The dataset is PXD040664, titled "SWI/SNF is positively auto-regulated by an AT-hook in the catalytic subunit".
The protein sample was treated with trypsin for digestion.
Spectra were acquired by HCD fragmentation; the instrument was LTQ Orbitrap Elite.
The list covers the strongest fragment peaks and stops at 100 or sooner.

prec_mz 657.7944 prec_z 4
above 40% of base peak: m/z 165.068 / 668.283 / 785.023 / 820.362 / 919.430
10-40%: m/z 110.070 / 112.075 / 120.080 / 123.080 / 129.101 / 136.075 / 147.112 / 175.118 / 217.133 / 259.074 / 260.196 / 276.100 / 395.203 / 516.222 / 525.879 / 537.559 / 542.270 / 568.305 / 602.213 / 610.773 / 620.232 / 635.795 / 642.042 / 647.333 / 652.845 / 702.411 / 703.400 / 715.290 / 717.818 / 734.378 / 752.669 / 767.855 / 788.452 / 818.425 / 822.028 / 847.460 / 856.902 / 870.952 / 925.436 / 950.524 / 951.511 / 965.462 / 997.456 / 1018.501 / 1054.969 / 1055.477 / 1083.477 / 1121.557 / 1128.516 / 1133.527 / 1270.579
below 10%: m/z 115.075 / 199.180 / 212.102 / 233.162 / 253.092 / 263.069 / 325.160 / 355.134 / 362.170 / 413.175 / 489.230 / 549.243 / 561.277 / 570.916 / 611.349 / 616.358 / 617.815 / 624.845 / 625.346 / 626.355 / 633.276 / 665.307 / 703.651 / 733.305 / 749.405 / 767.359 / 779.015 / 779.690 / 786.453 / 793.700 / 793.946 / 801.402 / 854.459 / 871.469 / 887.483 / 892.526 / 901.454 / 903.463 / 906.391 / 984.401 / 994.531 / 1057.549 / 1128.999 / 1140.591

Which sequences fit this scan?
M[Oxidation]QPFDSGHDDLVHDVVYDFYGR (almost certain, 99%)

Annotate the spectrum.
- y6, 820.36
- y20^3, 785.02
- y7, 919.43
- y4, 542.27
- y9, 1133.53
- y8, 1018.50
- y10^2, 635.80
- Imm-H, 110.07
- Imm-Y, 136.08
- Imm-F, 120.08
- b14^3, 537.56
- b2, 276.10
- y18^2 13C, 1055.48
- y14^2, 856.90
- y19^3, 752.67
- y18^2, 1054.97
- y19^2, 1128.52
- y1, 175.12
- y10, 1270.58
- y15^2, 925.44
- y17^2, 997.46
- y3, 395.20
- b2-NH3, 259.07
- internal HD, 253.09
- y17^3, 665.31
- y18^3, 703.65
- b2-CH4SO, 212.10

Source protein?
Nucleoporin SEH1 (SEH1, P53011), residues 1 to 22.